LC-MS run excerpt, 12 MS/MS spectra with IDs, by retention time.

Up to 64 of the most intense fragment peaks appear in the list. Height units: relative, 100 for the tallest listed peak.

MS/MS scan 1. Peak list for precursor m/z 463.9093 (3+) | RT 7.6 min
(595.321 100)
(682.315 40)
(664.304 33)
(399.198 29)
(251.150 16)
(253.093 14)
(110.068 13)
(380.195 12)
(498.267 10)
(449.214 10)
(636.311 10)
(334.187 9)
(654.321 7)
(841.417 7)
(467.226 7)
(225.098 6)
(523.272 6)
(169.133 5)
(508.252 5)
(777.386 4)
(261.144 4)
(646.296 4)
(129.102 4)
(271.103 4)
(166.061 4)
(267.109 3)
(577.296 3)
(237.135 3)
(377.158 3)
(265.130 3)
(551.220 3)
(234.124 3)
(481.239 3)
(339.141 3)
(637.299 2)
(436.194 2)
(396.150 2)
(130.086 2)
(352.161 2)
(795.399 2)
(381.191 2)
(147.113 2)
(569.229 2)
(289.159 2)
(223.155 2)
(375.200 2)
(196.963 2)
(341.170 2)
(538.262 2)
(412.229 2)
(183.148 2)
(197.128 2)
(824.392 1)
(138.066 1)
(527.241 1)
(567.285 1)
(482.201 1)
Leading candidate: LHETGGSIPVHDK, probability 0.99
Calculated monoisotopic mass: 1388.7048 Da
Source protein: Vacuolar-sorting protein SNF7 (SMACR_03977, A0A8S9A368)
Observed mass: 1388.706 Da
Residues whose order the peaks leave open: L1-H2, G6-S7, H11-D12
Interpreted peaks: 129.102 [y1-H2O], 130.086 [y1-NH3], 147.113 [y1], 169.133 [int PV-CO], 197.128 [int PV], 223.155 [a2], 237.135 [int VH], 251.150 [b2], 253.093 [int HD], 267.109 [int HE], 289.159 [y5-H2O^2], 334.187 [int PVH], 352.161 [int VHD], 380.195 [b3], 381.191 [y3-H2O], 399.198 [y3], 449.214 [int PVHD], 481.239 [b4], 498.267 [y4], 538.262 [b5], 595.321 [y5], 654.321 [a7], 664.304 [b7-H2O], 682.315 [b7], 777.386 [b8-H2O], 795.399 [b8]
Likely also present: SHNPISDNLHQK [z=3] - 225.098 [b2], 339.141 [b3], 412.229 [y3], 436.194 [b4], 636.311 [b6], 841.417 [y7]

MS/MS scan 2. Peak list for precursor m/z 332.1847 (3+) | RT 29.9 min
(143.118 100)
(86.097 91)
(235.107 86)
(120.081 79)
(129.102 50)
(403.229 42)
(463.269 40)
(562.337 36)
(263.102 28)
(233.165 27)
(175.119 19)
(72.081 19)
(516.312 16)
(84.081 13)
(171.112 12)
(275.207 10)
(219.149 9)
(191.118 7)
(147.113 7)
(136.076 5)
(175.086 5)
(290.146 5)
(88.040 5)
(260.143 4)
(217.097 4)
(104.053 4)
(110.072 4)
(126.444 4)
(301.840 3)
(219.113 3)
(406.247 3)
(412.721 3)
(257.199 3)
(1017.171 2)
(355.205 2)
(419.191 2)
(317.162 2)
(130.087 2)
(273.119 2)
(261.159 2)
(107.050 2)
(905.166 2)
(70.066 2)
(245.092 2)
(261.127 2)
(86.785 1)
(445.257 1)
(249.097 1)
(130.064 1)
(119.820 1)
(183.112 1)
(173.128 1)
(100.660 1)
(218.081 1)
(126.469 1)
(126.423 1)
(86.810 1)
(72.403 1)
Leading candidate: GLDFVGMKK, probability 0.99
Calculated monoisotopic mass: 993.5317 Da
Source protein: Aspartate aminotransferase (SMACR_01203, A0A8S8ZXZ0)
Observed mass: 993.532 Da
Residues whose order the peaks leave open: G1-L2
Interpreted peaks: 72.081 [imm V], 84.081 [imm K-NH3], 86.097 [imm L/I], 88.040 [imm D], 104.053 [imm M], 120.081 [imm F], 129.102 [y1-H2O], 130.087 [y1-NH3], 143.118 [a2], 147.113 [y1], 171.112 [b2], 235.107 [int DF-CO], 257.199 [y2-H2O], 260.143 [int MK], 263.102 [int DF], 275.207 [y2], 317.162 [int GMK], 355.205 [y6^2], 406.247 [y3], 412.721 [y7^2], 419.191 [int DFVG], 445.257 [y4-H2O], 463.269 [y4], 562.337 [y5]

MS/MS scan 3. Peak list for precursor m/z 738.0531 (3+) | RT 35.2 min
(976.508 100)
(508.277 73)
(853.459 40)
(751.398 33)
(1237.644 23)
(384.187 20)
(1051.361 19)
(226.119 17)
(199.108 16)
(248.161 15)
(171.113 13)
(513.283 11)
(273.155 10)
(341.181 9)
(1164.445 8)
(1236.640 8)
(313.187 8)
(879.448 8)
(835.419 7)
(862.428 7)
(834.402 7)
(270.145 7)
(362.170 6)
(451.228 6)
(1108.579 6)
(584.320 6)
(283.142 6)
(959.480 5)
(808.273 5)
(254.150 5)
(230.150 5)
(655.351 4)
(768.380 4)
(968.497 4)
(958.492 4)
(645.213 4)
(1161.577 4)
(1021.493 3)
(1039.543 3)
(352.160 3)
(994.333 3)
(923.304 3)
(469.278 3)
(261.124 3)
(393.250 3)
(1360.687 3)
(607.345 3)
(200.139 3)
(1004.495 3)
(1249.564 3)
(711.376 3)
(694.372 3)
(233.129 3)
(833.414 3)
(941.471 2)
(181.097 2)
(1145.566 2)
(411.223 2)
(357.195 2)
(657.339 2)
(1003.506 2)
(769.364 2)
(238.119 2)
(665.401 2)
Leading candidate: TPAAKPVGMPTGQPQGSVPYTK, probability 0.99
Calculated monoisotopic mass: 2211.1358 Da
Source protein: SNF2 protein (SMACR_05323, A0A8S8ZZ32)
Observed mass: 2211.137 Da
Residues whose order the peaks leave open: T1-P2, P6-V7, G8-M9, P10-T11, T21-K22
Interpreted peaks: 171.113 [a2], 181.097 [b2-H2O], 199.108 [b2], 200.139 [int AK], 226.119 [int QP], 230.150 [y2-H2O], 233.129 [int PY-CO], 248.161 [y2], 254.150 [int PVG], 261.124 [int PY], 270.145 [b3], 283.142 [int GQP], 313.187 [a4], 341.181 [b4], 362.170 [int PYT], 384.187 [int PTGQ], 411.223 [y3], 469.278 [b5], 508.277 [y4], 607.345 [y5], 665.401 [b7], 694.372 [y6], 751.398 [y7], 853.459 [b9], 862.428 [y8-NH3], 879.448 [y8], 958.492 [y9-H2O], 959.480 [y9-NH3], 976.508 [y9], 1108.579 [b12], 1161.577 [y11], 1236.640 [b13]

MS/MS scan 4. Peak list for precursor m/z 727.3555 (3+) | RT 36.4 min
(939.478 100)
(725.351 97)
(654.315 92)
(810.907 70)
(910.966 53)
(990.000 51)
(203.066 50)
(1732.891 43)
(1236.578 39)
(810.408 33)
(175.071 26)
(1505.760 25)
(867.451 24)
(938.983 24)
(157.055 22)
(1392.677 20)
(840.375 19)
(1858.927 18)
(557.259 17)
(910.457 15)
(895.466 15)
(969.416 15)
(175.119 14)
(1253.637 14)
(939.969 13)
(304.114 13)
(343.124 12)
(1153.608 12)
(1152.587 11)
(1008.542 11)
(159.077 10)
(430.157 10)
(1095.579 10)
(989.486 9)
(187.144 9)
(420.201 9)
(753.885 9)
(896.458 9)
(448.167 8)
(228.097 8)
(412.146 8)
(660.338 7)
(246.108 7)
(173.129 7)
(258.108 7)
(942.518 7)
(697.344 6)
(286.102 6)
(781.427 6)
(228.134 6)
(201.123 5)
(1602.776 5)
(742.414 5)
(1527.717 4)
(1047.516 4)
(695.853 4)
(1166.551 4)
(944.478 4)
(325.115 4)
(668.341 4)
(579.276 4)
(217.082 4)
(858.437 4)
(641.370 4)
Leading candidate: SDTGSINLRPGLEDAPHNMR, probability 0.99
Calculated monoisotopic mass: 2179.0440 Da
Source protein: Uncharacterized protein (SMACR_08399, A0A8S8ZGI5)
Observed mass: 2179.045 Da
Residues whose order the peaks leave open: S1-D2, P10-L12, N18-M19
Interpreted peaks: 159.077 [int TG], 173.129 [int SI-CO], 175.071 [a2], 175.119 [y1], 201.123 [int SI], 203.066 [b2], 217.082 [int DT], 228.097 [int TGS-H2O], 228.134 [int IN], 246.108 [int TGS], 286.102 [b3-H2O], 304.114 [b3], 343.124 [b4-H2O], 420.201 [y3], 430.157 [b5-H2O], 448.167 [b5], 557.259 [y4], 654.315 [y5], 725.351 [y6], 810.408 [y14^2], 840.375 [y7], 858.437 [y15-NH3^2], 910.457 [y16^2], 938.983 [y17^2], 944.478 [b9], 969.416 [y8], 1236.578 [y11], 1392.677 [y12], 1505.760 [y13], 1602.776 [y14-NH3], 1732.891 [y15], 1858.927 [y17-H2O]

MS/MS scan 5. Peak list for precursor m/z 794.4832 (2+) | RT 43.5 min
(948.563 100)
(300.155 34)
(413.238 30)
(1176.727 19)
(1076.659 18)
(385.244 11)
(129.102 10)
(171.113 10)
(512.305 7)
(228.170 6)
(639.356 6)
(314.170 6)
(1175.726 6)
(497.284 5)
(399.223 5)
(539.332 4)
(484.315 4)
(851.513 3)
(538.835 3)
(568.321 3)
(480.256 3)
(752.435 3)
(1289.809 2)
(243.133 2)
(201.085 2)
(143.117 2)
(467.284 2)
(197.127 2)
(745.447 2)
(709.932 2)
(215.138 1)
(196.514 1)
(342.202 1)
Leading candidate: VAEIVKPVIAAPGPAR, probability 0.99
Calculated monoisotopic mass: 1586.9508 Da
Source protein: HMG box domain-containing protein (SMACR_02857, A0A8S8ZTQ2)
Observed mass: 1586.952 Da
Residues whose order the peaks leave open: V1-A2, P12-R16
Interpreted peaks: 143.117 [a2], 171.113 [b2], 197.127 [int PV], 201.085 [int AE], 215.138 [int EI-CO], 228.170 [int VK], 243.133 [int EI], 300.155 [b3], 314.170 [int AEI], 342.202 [int EIV], 385.244 [a4], 413.238 [b4], 480.256 [y5-NH3], 484.315 [a5], 497.284 [y5], 512.305 [b5], 538.835 [y11^2], 568.321 [y6], 639.356 [y7], 752.435 [y8], 851.513 [y9], 948.563 [y10], 1076.659 [y11], 1175.726 [y12]

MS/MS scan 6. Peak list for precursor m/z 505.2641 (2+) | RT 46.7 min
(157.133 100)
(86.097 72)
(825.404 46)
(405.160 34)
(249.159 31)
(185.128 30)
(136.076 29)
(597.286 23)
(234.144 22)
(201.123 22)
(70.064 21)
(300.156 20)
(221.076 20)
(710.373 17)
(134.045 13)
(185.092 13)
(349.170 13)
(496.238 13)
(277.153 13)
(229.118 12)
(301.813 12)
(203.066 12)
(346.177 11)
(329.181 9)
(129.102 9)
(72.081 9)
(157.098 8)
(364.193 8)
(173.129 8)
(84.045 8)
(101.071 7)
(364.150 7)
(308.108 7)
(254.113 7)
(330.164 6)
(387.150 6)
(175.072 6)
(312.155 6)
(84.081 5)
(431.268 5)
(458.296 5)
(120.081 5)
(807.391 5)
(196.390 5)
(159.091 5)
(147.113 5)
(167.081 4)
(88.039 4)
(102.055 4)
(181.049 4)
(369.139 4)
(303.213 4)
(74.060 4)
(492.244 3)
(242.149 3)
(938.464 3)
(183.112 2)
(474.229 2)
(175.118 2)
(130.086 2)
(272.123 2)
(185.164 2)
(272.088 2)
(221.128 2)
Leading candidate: ALDLTFDSK, probability 0.99
Calculated monoisotopic mass: 1008.5128 Da
Source protein: Thioredoxin domain-containing protein (SMACR_05911, A0A8S9A200)
Observed mass: 1008.514 Da
Residues whose order the peaks leave open: A1-L2
Interpreted peaks: 74.060 [imm T], 84.081 [imm K-NH3], 86.097 [imm L/I], 88.039 [imm D], 120.081 [imm F], 129.102 [y1-H2O], 130.086 [y1-NH3], 147.113 [y1], 157.133 [a2], 175.072 [int DS-CO], 185.128 [b2], 201.123 [int LD-CO], 203.066 [int DS], 229.118 [int LD], 234.144 [y2], 300.156 [b3], 312.155 [int DLT-H2O], 330.164 [int DLT], 349.170 [y3], 364.150 [int TFD], 496.238 [y4], 597.286 [y5], 710.373 [y6], 807.391 [y7-H2O], 825.404 [y7]

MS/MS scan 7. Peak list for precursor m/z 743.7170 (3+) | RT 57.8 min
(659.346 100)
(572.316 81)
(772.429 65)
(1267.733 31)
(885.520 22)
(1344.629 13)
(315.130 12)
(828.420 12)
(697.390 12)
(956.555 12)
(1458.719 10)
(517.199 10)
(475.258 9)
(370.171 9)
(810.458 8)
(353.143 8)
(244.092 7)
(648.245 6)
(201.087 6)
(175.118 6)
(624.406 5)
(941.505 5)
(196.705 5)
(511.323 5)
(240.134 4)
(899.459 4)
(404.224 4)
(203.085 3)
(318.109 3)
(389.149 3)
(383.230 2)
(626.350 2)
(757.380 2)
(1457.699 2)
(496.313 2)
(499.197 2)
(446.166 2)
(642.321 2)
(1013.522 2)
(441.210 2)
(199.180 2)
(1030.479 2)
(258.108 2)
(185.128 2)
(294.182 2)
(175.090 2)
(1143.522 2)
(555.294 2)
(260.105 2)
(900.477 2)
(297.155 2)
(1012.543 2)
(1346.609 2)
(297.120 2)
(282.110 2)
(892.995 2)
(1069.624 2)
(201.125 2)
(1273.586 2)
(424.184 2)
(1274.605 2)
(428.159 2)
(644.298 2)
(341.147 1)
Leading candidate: GGEAMAMGEKPTLALISPAASAR, probability 0.99
Calculated monoisotopic mass: 2228.1293 Da
Source protein: Phosphoribosylformylglycinamidine synthase (SMACR_03769, A0A8S8ZIR4)
Observed mass: 2228.129 Da
Residues whose order the peaks leave open: G1-E3, G8-K10, P11-T12, A20-A22
Interpreted peaks: 175.090 [int AM-CO], 175.118 [y1], 185.128 [int LA], 201.087 [int EA], 201.125 [int IS], 203.085 [int AM], 240.134 [int PAA], 244.092 [b3], 258.108 [int GEA], 260.105 [int AMG], 297.120 [b4-H2O], 315.130 [b4], 318.109 [int MGE], 383.230 [int PTLA], 389.149 [int GEAM], 404.224 [y4], 428.159 [b5-H2O], 446.166 [b5], 475.258 [y5], 496.313 [int PTLAL], 499.197 [b6-H2O], 517.199 [b6], 555.294 [y6-NH3], 572.316 [y6], 642.321 [y7-NH3], 648.245 [b7], 659.346 [y7], 772.429 [y8], 885.520 [y9], 956.555 [y10], 1069.624 [y11], 1267.733 [y13], 1273.586 [b13], 1344.629 [b14], 1457.699 [b15]

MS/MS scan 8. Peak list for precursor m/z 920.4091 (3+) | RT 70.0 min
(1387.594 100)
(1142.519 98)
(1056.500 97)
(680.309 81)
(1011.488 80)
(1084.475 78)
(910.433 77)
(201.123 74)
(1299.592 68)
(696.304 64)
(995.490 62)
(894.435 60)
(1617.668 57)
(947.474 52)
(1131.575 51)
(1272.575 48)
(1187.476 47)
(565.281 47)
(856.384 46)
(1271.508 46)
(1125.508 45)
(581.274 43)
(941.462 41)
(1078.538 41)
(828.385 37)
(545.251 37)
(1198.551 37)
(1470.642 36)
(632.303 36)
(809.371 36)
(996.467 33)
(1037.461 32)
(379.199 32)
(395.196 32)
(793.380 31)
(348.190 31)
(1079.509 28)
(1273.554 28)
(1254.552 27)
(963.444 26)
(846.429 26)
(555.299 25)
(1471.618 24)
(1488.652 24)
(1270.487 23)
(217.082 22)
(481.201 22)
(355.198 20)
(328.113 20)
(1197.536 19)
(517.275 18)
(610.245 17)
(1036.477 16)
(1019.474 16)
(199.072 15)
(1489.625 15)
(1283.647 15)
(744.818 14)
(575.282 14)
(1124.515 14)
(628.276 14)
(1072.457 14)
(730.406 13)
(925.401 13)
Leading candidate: TVFVEHDLDSEDTEMTTIDWTM[Oxidation]K, probability 0.85; else TVFVEHDLDSEDTEM[Oxidation]TTIDWTMK, probability 0.15
Calculated monoisotopic mass: 2758.1990 Da
Source protein: Elongation factor 3 (SMACR_03040, A0A8S8ZNZ7)
Observed mass: 2758.205 Da
Residues whose order the peaks leave open: T1-V2, V4-D7, S10-E11, T21-K23
Interpreted peaks (best match): 199.072 [int SE-H2O], 201.123 [b2], 217.082 [int SE], 348.190 [b3], 395.196 [y3], 481.201 [int VEHD], 517.275 [y4-CH4SO], 581.274 [y4], 632.303 [y5-CH4SO], 696.304 [y5], 744.818 [b13^2], 809.371 [y6], 828.385 [b7], 846.429 [y7-CH4SO], 910.433 [y7], 925.401 [b16^2], 941.462 [b8], 1011.488 [y8], 1056.500 [b9], 1124.515 [y9-H2O], 1125.508 [b10-H2O], 1142.519 [y9], 1254.552 [b11-H2O], 1272.575 [b11], 1387.594 [b12], 1470.642 [b13-H2O], 1488.652 [b13], 1617.668 [b14]

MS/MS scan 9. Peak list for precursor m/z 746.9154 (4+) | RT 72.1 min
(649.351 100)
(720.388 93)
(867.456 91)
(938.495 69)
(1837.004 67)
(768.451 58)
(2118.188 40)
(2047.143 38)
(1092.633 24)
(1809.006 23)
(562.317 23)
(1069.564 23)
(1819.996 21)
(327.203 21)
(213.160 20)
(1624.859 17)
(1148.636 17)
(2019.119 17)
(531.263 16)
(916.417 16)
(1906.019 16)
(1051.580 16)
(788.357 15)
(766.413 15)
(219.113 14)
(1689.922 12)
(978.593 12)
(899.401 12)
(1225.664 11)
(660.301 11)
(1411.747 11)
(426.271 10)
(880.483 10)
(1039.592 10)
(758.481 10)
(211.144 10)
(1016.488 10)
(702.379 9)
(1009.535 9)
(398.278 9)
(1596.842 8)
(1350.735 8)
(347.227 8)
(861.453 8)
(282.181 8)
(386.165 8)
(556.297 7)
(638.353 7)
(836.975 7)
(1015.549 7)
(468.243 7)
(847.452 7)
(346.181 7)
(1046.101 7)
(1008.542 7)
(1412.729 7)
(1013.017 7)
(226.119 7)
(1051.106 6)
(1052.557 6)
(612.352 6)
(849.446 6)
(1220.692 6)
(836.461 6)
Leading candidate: IVNVWRPLNKGPVESFPLAFASSQTVK, probability 0.99
Calculated monoisotopic mass: 2983.6284 Da
Source protein: 7alpha-cephem-methoxylase P8 chain (SMACR_02342, A0A8S8ZXA4)
Observed mass: 2983.632 Da
Residues whose order the peaks leave open: I1-V2, P7-L8, K10-S15, S23-Q24, T25-K27
Interpreted peaks: 211.144 [int PL], 213.160 [b2], 219.113 [int AF], 282.181 [int PLA], 327.203 [b3], 347.227 [y3], 398.278 [a4], 426.271 [b4], 556.297 [int NVWR], 562.317 [y5], 612.352 [b5], 649.351 [y6], 702.379 [y7-H2O], 720.388 [y7], 768.451 [b6], 836.461 [b15-H2O^2], 849.446 [y8-H2O], 867.456 [y8], 938.495 [y9], 978.593 [b8], 1051.580 [y10], 1092.633 [b9], 1148.636 [y11], 1689.922 [b15], 1809.006 [a16], 1819.996 [b16-NH3], 1837.004 [b16], 2047.143 [b18], 2118.188 [b19]

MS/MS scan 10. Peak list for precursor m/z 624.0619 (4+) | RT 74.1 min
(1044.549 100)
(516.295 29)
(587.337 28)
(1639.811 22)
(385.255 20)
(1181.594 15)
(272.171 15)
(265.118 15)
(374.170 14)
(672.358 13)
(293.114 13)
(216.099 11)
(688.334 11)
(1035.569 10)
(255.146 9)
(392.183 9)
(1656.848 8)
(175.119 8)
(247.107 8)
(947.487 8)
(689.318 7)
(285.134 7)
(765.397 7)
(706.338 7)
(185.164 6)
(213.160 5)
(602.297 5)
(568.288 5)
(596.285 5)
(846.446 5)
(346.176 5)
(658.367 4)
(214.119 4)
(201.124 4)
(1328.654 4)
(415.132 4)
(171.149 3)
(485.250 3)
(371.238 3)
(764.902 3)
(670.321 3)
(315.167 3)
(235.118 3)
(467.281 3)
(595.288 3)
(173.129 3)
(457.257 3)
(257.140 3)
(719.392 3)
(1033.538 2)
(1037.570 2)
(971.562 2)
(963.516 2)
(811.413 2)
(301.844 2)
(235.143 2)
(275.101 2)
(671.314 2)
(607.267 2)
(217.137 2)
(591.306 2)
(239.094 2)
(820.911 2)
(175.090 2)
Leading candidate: EYVVNTMQSIFHPTSTAAMLPR, probability 0.99
Calculated monoisotopic mass: 2492.2192 Da
Source protein: Glucose-methanol-choline oxidoreductase N-terminal domain-containing protein (SMACR_00180, A0A8S9A8V0)
Observed mass: 2492.218 Da
Residues whose order the peaks leave open: E1-Y2, V4-T6, S9-I10, S15-T16
Interpreted peaks: 173.129 [int SI-CO], 175.119 [y1], 201.124 [int SI], 214.119 [int VN], 216.099 [int NT], 235.118 [int HP], 255.146 [y2-NH3], 257.140 [int FH-CO], 265.118 [a2], 272.171 [y2], 275.101 [b2-H2O], 285.134 [int FH], 293.114 [b2], 315.167 [int VNT], 374.170 [b3-H2O], 385.255 [y3], 392.183 [b3], 485.250 [int SIFH], 516.295 [y4], 587.337 [y5], 591.306 [y11^2], 658.367 [y6], 688.334 [b6-H2O], 689.318 [b6-NH3], 706.338 [b6], 764.902 [y14^2], 846.446 [y8], 947.487 [y9], 1044.549 [y10], 1181.594 [y11], 1328.654 [y12], 1639.811 [y15-NH3], 1656.848 [y15]

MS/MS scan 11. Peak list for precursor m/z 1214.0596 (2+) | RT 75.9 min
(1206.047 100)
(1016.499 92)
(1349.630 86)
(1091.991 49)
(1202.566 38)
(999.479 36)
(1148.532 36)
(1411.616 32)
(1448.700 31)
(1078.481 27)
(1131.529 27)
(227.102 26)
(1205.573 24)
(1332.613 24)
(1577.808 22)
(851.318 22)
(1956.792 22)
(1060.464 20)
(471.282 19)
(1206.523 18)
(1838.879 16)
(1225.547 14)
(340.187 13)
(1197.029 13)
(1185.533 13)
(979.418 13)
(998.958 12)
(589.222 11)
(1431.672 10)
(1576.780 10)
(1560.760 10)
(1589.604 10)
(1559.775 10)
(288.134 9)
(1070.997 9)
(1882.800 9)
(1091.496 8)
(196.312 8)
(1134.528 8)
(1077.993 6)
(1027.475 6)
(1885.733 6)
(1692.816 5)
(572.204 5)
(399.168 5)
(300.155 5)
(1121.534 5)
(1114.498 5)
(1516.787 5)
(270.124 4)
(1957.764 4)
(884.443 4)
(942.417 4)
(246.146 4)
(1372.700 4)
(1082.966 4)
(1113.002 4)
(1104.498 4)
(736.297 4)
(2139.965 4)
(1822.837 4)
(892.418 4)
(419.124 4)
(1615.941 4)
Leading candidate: WTEGDFDKVFADGREELGEIN, probability 0.99
Calculated monoisotopic mass: 2426.1026 Da
Source protein: Scytalone dehydratase-like domain-containing protein (SMACR_02101, A0A8S8ZLP5)
Observed mass: 2426.105 Da
Residues whose order the peaks leave open: W1-T2, E3-D5, G13-E16, L17-E19, I20-N21
Interpreted peaks: 246.146 [y2], 270.124 [b2-H2O], 288.134 [b2], 300.155 [int ELG], 399.168 [b3-H2O], 589.222 [b5], 736.297 [b6], 851.318 [b7], 979.418 [b8], 999.479 [y9-NH3], 1016.499 [y9], 1060.464 [b9-H2O], 1078.481 [b9], 1082.966 [b19-NH3^2], 1091.496 [b19^2], 1114.498 [y10-NH3], 1131.529 [y10], 1185.533 [y11-NH3], 1202.566 [y11], 1225.547 [b10], 1332.613 [y12-NH3], 1349.630 [y12], 1411.616 [b12], 1431.672 [y13-NH3], 1448.700 [y13], 1559.775 [y14-NH3], 1576.780 [y14], 1838.879 [y16], 1882.800 [b16], 2139.965 [y19]

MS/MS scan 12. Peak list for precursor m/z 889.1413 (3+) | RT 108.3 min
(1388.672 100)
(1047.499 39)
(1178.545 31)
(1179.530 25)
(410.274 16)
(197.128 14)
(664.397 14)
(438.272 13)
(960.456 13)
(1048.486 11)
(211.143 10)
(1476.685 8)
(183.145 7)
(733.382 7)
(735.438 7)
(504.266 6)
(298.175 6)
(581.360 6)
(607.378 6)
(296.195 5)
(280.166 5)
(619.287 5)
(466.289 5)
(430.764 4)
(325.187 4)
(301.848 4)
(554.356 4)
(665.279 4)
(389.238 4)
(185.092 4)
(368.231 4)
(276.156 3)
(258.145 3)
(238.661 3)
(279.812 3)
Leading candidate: AGLPVPSILGLTASPLMSNNLDDIEK, probability 0.90
Calculated monoisotopic mass: 2664.4044 Da
Source protein: Dicer-like protein 2 (SMACR_06757, A0A8S8ZLA7)
Observed mass: 2664.402 Da
Residues whose order the peaks leave open: A1-V5, P6-I8, L9-S14, P15-L16, N19-L21, E25-K26
Interpreted peaks: 185.092 [int PS], 197.128 [int PV], 211.143 [int LP], 258.145 [y2-H2O], 276.156 [y2], 280.166 [int PSI-H2O], 298.175 [int PSI], 389.238 [y3], 410.274 [a5], 438.272 [b5], 504.266 [y4], 607.378 [int PVPSIL], 619.287 [y5], 735.438 [b8], 960.456 [y8], 1047.499 [y9], 1178.545 [y10], 1388.672 [y12]

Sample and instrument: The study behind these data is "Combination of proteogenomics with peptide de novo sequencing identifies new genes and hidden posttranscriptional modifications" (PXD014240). Material from Sordaria macrospora was analysed. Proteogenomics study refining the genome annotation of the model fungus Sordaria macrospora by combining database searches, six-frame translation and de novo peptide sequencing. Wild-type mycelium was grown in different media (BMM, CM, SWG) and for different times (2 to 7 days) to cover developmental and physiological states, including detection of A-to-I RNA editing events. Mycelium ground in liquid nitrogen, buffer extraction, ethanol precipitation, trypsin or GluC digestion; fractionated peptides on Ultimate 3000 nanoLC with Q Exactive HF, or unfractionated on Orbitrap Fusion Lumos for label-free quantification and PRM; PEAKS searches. Recorded for this sample: strain: R19027 (wild type); genotype: wild type; genome: PRJNA391581; material: mycelium; time: 7 days; medium: BMM liquid medium; method: trypsin digestion, pH 8. Proteins were digested with trypsin.